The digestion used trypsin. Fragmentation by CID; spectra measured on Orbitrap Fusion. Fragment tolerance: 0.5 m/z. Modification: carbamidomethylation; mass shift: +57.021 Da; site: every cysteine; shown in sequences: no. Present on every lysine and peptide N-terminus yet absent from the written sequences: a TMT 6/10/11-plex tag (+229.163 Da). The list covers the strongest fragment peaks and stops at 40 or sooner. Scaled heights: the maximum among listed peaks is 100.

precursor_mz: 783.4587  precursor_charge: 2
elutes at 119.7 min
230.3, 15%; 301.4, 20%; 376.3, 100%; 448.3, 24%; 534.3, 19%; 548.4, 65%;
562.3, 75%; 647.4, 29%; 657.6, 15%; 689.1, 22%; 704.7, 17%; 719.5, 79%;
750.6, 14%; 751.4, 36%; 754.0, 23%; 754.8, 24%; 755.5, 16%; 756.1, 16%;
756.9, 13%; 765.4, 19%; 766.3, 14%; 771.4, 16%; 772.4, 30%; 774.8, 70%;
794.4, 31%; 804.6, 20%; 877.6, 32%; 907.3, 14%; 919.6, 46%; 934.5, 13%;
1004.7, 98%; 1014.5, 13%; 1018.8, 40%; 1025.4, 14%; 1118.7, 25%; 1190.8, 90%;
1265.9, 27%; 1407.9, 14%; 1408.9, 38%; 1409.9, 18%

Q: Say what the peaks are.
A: 376.3 = y1, 548.4 = y3, 647.4 = y4, 794.4 = y5, 907.3 = y6, 1004.7 = y7, 1118.7 = y8, 1265.9 = y9, 301.4 = b1, 448.3 = b2, 562.3 = b3, 772.4 = b5, 919.6 = b6, 1018.8 = b7, 1190.8 = b9, 755.5 = b5-NH3, 534.3 = a3, 774.8 = parent-H2O++

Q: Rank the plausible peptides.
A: AFNPLFVGDK (99%)

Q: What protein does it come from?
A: Cilia-and flagella-associated protein 96 (PAPYR_1457, A0ABQ8URP6), residues 66 to 75.